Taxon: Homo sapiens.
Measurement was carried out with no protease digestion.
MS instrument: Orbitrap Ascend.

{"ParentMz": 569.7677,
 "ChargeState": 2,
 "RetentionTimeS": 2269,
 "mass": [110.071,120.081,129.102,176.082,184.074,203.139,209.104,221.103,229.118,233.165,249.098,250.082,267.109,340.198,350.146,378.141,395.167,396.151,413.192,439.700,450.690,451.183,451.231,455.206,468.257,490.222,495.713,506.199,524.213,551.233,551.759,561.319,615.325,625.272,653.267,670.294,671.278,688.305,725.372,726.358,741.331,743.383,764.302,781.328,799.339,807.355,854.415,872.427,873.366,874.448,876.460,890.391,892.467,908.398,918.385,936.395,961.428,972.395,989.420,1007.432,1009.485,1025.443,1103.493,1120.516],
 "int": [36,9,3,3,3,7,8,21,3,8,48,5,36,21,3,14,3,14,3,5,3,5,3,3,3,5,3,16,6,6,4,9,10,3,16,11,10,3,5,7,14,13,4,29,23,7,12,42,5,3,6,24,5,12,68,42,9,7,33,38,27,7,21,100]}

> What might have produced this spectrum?
1. EHEQFQHAI (near certain)

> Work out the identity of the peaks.
imm(H) 110.07
imm(F) 120.08
y2 203.14
int HA 209.10
b2-H2O 249.10
b2 267.11
y3 340.20
b3-H2O 378.14
int HEQ 395.17
b3 396.15
int FQH 413.19
y4-NH3 451.23
y4 468.26
b4-H2O 506.20
b4 524.21
y5 615.33
b5-H2O 653.27
b5 671.28
y6-NH3 726.36
y6 743.38
b6-H2O 781.33
b6 799.34
y7-H2O 854.42
y7 872.43
a7 908.40
b7-H2O 918.39
b7 936.40
b8-H2O 989.42
b8 1007.43
y8 1009.49

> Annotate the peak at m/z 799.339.
You are looking at b6 at m/z 799.339, which corresponds to the first 6 residues (EHEQFQ), charge 1+.

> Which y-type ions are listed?
y2, y3, y4, y5, y6, y7 and y8.